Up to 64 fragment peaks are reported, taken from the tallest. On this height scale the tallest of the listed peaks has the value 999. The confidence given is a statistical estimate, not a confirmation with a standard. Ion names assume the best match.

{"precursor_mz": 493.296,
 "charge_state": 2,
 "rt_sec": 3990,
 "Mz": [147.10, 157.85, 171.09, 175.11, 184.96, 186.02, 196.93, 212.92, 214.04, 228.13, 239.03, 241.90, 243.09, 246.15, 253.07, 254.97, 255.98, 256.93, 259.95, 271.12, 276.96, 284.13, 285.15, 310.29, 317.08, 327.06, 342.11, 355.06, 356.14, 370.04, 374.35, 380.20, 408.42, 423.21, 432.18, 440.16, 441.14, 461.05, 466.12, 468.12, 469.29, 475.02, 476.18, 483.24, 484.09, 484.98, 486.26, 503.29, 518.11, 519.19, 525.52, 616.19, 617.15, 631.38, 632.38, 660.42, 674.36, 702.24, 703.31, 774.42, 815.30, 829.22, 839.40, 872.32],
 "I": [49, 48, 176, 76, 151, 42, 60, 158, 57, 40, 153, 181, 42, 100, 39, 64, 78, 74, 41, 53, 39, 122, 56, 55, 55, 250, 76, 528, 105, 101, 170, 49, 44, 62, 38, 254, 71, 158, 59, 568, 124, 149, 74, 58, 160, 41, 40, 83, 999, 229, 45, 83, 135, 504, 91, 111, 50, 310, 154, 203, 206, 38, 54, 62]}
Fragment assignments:
171.09	b2+
175.11	y1+
246.15	y2+
255.98	a3+
284.13	b3+
317.08	y3+
327.06	a4+
355.06	b4+
356.14	b4+ iso1
440.16	a5+
461.05	y5+
468.12	b5+
469.29	b5+ iso1
484.09	precursor-H2O++
518.11	y6+
519.19	y6+ iso1
631.38	y7+
632.38	y7+ iso1
702.24	y8+
703.31	y8+ iso1
815.30	y9+
872.32	y10+
Best match: IGLALGSGAAR
Reliability: 99%
Monoisotopic mass: 984.5716 Da | Explained intensity: 62% | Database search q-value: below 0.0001 | Observed mass: 984.577 Da | Order not fixed by the main ion series: S7-G8

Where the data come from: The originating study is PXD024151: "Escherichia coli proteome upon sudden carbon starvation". Sample from Escherichia coli. The study compares the proteome of Escherichia coli in exponential growth in LB with cells that were suddenly shifted to carbon-free M9 salts for 4 hours. Each condition has two biological replicates, analysed label-free. Experimental condition: material: cells. Digestion of the proteins employed trypsin. Which instrument and fragmentation? LTQ Orbitrap Elite and CID. MS2 resolution: low (0.5 m/z tolerance).